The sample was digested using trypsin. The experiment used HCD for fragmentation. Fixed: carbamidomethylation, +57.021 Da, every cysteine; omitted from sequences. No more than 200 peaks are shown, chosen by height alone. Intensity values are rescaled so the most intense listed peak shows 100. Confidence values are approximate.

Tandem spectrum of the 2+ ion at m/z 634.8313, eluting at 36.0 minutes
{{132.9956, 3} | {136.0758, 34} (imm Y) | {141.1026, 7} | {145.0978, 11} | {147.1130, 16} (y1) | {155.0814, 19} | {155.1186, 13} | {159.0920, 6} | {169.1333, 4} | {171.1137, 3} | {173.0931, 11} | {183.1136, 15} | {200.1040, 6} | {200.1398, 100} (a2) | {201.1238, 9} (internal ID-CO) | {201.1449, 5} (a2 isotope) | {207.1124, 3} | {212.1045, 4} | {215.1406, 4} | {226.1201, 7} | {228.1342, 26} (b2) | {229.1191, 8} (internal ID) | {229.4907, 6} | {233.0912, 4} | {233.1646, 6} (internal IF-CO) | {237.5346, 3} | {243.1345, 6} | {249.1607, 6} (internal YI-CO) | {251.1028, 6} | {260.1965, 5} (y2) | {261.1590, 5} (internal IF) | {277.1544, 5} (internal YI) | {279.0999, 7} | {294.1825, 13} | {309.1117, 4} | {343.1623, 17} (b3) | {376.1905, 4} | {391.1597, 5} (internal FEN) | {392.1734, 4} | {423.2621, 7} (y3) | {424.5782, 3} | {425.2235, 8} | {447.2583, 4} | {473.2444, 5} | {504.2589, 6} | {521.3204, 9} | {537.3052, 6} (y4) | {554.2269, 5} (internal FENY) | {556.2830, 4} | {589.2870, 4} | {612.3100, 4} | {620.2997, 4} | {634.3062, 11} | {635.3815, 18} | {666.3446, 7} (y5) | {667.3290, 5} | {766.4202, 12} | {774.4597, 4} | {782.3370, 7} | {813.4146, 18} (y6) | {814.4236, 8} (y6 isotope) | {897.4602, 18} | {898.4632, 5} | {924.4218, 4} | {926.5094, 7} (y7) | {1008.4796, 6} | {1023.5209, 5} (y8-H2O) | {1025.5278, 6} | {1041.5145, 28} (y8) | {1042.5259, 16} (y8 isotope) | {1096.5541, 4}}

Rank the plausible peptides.
#1 NIDIFENYIK	0.99
Probable second peptide in the scan: ATAQMLEVMFK/2 at m/z 634.82, with 173.09 = b2, 294.18 = y2, 425.22 = y3, 766.42 = y6, 897.46 = y7, 1096.55 = y9